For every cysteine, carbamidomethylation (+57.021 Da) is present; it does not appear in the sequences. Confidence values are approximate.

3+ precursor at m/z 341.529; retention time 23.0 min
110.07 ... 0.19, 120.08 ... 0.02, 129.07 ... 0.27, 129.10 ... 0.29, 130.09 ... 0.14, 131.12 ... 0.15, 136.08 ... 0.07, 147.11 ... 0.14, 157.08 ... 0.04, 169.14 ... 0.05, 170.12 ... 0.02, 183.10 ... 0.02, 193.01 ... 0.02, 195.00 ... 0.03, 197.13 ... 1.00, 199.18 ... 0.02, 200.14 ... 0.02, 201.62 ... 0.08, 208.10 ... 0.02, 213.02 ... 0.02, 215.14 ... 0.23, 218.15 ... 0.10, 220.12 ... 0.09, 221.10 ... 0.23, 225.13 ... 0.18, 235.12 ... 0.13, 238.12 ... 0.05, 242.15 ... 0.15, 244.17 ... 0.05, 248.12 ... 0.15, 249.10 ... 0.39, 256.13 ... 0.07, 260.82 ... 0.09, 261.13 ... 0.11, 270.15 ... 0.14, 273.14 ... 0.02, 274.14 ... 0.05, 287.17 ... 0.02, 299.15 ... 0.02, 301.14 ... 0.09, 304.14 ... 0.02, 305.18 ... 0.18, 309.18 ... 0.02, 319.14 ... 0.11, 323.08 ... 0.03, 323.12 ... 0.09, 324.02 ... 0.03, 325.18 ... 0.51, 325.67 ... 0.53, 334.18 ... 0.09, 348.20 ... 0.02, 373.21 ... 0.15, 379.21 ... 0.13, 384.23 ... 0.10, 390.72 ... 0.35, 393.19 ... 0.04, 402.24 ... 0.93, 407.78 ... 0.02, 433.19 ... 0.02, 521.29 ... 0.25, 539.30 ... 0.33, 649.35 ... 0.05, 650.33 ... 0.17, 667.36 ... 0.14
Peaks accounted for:
m/z 147.11: y1+
m/z 218.15: y2+
m/z 305.18: y3+
m/z 402.24: y4+
m/z 201.62: y4++
m/z 539.30: y5+
m/z 270.15: y5++
m/z 667.36: y6+
m/z 334.18: y6++
m/z 390.72: y7++
m/z 260.82: y7+++
m/z 129.10: y1-H2O+
m/z 130.09: y1-NH3+
m/z 200.14: y2-H2O+
m/z 287.17: y3-H2O+
m/z 384.23: y4-H2O+
m/z 521.29: y5-H2O+
m/z 649.35: y6-H2O+
m/z 650.33: y6-NH3+
m/z 325.18: y6-H2O++
m/z 325.67: y6-NH3++
m/z 225.13: b2-H2O+
m/z 215.14: a2+
m/z 235.12: int. HP
m/z 238.12: int. PSA-H2O
m/z 242.15: int. IQ
m/z 256.13: int. PSA
m/z 379.21: int. IQH
m/z 393.19: int. HPSA
m/z 110.07: immonium H
Proposed peptides:
- EIIQHPSAK - 99%
Elemental formula: C45H75N13O14
From protein: R-spondin-3 (RSPO3, Q9BXY4)
Position in protein: 178-186
Precursor neutral mass: 1021.565 Da
Order taken from the database: E1-I2

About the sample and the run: organism=Homo sapiens. Proteins were subjected to digestion with trypsin. Fragmentation technique: HCD.